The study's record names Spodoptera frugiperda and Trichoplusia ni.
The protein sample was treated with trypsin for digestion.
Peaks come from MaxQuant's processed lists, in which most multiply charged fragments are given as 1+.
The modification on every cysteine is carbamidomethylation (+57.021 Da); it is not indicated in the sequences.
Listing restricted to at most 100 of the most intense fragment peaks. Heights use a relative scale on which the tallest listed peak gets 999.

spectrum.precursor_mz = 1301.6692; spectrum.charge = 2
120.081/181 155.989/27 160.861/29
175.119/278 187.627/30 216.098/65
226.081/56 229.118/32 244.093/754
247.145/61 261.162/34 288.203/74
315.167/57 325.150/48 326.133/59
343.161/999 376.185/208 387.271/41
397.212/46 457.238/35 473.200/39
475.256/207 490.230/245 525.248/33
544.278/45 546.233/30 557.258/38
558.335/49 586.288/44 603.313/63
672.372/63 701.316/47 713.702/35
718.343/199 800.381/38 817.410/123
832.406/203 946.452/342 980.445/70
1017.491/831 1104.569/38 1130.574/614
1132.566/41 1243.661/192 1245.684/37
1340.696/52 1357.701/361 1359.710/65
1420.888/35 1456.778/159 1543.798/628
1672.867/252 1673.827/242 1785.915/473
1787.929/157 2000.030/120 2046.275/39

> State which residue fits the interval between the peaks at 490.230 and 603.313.
Gap: 113.083 | Match: leucine or isoleucine (L/I) | Residue mass: 113.084

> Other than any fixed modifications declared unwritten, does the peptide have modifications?
No modifications to list.

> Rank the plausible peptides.
NEVFLDVIESVNLLANCNGNVLR
Posterior probability: 99%

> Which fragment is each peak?
120.081 F immonium, 175.119 y1, 216.098 a2, 226.081 b2-H2O, 229.118 internal EV, 244.093 b2, 247.145 internal VF, 261.162 internal FL, 288.203 y2, 315.167 a3, 325.150 b3-H2O, 326.133 b3-NH3, 343.161 b3, 376.185 internal EVF, 387.271 y3, 473.200 b4-NH3, 475.256 internal VFLD, 490.230 b4, 558.335 y5, 586.288 b5-NH3, 603.313 b5, 672.372 y6, 701.316 b6-NH3, 718.343 b6, 800.381 b7-NH3, 817.410 b7, 832.406 y7, 946.452 y8, 1017.491 y9, 1130.574 y10, 1243.661 y11, 1357.701 y12, 1456.778 y13, 1543.798 y14, 1785.915 y16, 2000.030 y18

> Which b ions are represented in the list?
b2, b3, b4, b5, b6 and b7.

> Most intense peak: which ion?
The peak at m/z 343.161 is the ion b3, which here means the first 3 residues (NEV), charge 1+.

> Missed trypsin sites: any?
There are none.

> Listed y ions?
y1, y2, y3, y5, y6, y7, y8, y9, y10, y11, y12, y13, y14, y16 and y18.